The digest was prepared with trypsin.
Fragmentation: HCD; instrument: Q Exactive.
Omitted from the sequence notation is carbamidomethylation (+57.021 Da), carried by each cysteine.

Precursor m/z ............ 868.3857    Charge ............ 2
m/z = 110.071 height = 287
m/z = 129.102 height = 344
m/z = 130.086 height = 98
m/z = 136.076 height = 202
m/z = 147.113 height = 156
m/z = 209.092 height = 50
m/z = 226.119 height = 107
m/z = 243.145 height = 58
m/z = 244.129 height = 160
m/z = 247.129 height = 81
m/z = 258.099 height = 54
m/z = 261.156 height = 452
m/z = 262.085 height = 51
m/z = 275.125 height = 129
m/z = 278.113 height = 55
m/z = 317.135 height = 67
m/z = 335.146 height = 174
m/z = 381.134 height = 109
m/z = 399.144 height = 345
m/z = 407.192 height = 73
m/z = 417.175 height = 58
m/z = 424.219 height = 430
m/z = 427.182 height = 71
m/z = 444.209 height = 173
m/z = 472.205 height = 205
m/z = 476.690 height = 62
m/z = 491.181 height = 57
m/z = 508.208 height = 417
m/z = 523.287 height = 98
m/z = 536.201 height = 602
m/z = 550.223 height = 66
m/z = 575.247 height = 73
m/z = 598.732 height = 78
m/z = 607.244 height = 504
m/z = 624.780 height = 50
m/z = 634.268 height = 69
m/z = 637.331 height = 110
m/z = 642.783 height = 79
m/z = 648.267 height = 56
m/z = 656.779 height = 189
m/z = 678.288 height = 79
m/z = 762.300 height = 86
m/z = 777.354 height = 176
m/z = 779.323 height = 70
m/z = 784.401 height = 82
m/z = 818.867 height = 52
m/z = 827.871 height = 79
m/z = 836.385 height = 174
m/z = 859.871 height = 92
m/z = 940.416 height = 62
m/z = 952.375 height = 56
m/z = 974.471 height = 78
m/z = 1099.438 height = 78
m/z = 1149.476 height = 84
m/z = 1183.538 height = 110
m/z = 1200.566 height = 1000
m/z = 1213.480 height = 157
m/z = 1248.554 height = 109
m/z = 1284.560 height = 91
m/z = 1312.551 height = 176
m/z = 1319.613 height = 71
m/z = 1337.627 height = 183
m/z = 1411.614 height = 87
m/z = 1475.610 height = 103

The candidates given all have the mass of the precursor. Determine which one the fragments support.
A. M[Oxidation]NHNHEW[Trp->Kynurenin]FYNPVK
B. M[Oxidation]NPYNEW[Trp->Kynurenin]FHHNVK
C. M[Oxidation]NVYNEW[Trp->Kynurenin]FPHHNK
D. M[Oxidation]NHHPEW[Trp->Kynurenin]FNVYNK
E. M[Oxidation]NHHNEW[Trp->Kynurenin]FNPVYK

D, M[Oxidation]NHHPEW[Trp->Kynurenin]FNVYNK.

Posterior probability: 0.90
Peak assignments:
1200.566 → y9
536.201 → b4
607.244 → b9(2+)
261.156 → y2
424.219 → y3
508.208 → a4
399.144 → b3
129.102 → y1-H2O
110.071 → imm(H)
472.205 → b4-CH4SO
136.076 → imm(Y)
656.779 → b10(2+)
1337.627 → y10
1312.551 → b10
777.354 → int PEW[Trp->Kynurenin]FNV
836.385 → precursor-CH4SO(2+)
335.146 → b3-CH4SO
244.129 → y2-NH3
1213.480 → b9
147.113 → y1
275.125 → int HH
1183.538 → y9-NH3
637.331 → y5
1248.554 → b10-CH4SO
381.134 → b3-H2O
1475.610 → b11
523.287 → y4
130.086 → y1-NH3
859.871 → precursor-NH3(2+)
1284.560 → a10
1411.614 → b11-CH4SO
762.300 → b6
784.401 → y6
247.129 → int HH-CO
678.288 → int PEW[Trp->Kynurenin]FN
1099.438 → b8
974.471 → y7
598.732 → b9-NH3(2+)
407.192 → y3-NH3
1319.613 → y10-H2O
550.223 → b8(2+)
476.690 → b7(2+)
243.145 → y2-H2O
417.175 → int PEW[Trp->Kynurenin]
952.375 → b7
648.267 → b10-NH3(2+)
278.113 → int YN
262.085 → b2